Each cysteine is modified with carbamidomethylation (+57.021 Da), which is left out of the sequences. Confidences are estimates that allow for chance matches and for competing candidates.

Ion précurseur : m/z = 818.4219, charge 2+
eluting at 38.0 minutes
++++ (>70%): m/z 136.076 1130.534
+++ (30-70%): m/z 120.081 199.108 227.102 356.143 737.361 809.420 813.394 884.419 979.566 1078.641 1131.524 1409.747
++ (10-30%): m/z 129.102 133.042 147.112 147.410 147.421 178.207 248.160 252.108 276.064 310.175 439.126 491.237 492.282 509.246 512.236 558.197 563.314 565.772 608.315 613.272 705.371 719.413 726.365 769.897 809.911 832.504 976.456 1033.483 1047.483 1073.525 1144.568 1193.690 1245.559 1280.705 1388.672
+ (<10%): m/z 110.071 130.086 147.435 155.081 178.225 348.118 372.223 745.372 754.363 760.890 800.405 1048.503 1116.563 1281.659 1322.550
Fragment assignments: 147.11 y1, 248.16 y2, 492.28 y4, 563.31 y5, 719.41 y6, 832.50 y7, 979.57 y8, 1078.64 y9, 1193.69 y10, 1280.71 y11, 1409.75 y12, 705.37 y12^2+, 769.90 y13^2+, 227.10 b2, 356.14 b3, 558.20 b5, 1073.53 b9, 1144.57 b10, 1388.67 b12, 745.37 b13^2+, 129.10 y1-18, 130.09 y1-17, 760.89 y13-18^2+, 199.11 a2, 1116.56 a10, 809.42 precursor-18^2+, 809.91 precursor-17^2+, 120.08 F immonium
Best candidate: PEESDVFLRAPFTK
Estimated confidence: 99%
Formula: C75H114N18O23; Share of listed intensity explained: 46%; Bond coverage: 12 of 13; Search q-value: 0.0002; Order not fixed by the main ion series: P11-F12

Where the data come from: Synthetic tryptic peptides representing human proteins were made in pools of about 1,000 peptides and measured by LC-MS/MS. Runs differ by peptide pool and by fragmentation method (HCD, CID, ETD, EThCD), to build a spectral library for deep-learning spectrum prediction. Conditions of this sample: run type: standard; material: synthetic tryptic peptide pool. Instrument: Orbitrap Fusion ETD; fragmentation: HCD. No biological sample was used; the peptides were synthesised.